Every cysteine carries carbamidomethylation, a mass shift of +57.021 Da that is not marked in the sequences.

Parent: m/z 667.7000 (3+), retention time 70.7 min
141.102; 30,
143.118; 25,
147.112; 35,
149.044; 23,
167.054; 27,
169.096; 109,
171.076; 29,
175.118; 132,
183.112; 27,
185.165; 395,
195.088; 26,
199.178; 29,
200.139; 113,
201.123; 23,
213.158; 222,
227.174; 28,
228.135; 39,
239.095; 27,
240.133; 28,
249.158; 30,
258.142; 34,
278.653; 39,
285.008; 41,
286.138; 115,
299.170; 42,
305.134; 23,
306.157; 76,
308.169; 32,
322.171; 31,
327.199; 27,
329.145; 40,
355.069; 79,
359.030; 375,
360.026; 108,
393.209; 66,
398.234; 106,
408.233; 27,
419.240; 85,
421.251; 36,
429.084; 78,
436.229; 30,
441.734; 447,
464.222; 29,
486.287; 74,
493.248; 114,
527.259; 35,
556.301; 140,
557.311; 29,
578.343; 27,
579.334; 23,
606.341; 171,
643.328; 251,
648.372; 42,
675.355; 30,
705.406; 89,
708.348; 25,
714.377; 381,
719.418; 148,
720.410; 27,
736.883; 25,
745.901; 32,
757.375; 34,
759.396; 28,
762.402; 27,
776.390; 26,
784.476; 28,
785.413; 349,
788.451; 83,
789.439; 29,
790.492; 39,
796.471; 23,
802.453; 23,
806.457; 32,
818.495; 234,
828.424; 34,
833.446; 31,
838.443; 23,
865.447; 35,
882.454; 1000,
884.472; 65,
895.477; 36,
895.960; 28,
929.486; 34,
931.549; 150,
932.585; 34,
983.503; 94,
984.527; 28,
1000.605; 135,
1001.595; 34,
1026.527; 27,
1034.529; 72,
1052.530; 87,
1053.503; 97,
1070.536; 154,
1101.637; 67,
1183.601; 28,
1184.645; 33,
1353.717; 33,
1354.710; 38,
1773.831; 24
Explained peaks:
- y1 +R, 175.12
- y2 +M, 306.16
- y3 +I, 419.24
- y4 +H, 556.30
- y4(2+), 278.65
- y5 +S, 643.33
- y5(2+), 322.17
- y6 +A, 714.38
- y7 +A, 785.41
- y7(2+), 393.21
- y8 +P, 882.45
- y8(2+), 441.73
- y9 +T, 983.50
- y10 +S, 1070.54
- y11 +L, 1183.60
- y13 +GL, 1353.72
- y14(2+) +H, 745.90
- y16(2+) +GQ, 838.44
- b2 +LV, 213.16
- b6, 648.37
- b7 +G, 705.41
- b8 +L, 818.50
- b9 +L, 931.55
- y8-NH3, 865.45
- y10-H2O, 1052.53
- y10-NH3, 1053.50
- y10-NH3(2+), 527.26
- y14-H2O(2+), 736.88
- b10-H2O, 1000.61
- b10-NH3, 1001.60
- b11-H2O, 1101.64
- a2, 185.17
- a8, 790.49
- int PA-CO, 141.10
- int PA, 169.10
- int LS-H2O, 183.11
- int HG, 195.09
- int LL-CO, 199.18
- int LS, 201.12
- int LL, 227.17
- int PAA, 240.13
- int STP, 286.14
- int IGQ, 299.17
- int HGL, 308.17
- int HGLL, 421.25
- int IGQH, 436.23
- int PAASH, 464.22
- y13 M+1, 1354.71
Leading candidate: LVIGQHGLLSTPAASHIMR, probability 90%
Molecular formula: C88H149N27O24S
Error: -10.4 ppm
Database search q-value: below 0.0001
Protein: Phosphoglucomutase 2 (PGM2, P37012)
Protein's organism: Saccharomyces cerevisiae
Neutral mass: 2000.078 Da
Order not fixed by the main ion series: L1-V2, G4-Q5

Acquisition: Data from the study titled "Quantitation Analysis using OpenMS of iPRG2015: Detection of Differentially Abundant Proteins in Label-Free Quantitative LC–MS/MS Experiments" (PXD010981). The sample was taken from Saccharomyces cerevisiae. Yeast tryptic digest (200 ng) spiked with six protein digests; reduced, iodoacetamide-alkylated, trypsin digested; 110 min C18 nanoLC gradient on Easy-nLC 1000; Q Exactive DDA top-10 HCD, profile mode. Recorded for this sample: strain: S288c (ATCC 204508); material: tryptic digest of whole cells with spiked-in protein digests; spike-in mixture: sample 1. Peptides were produced with trypsin as the protease. Instrument = Q Exactive; fragmentation = HCD.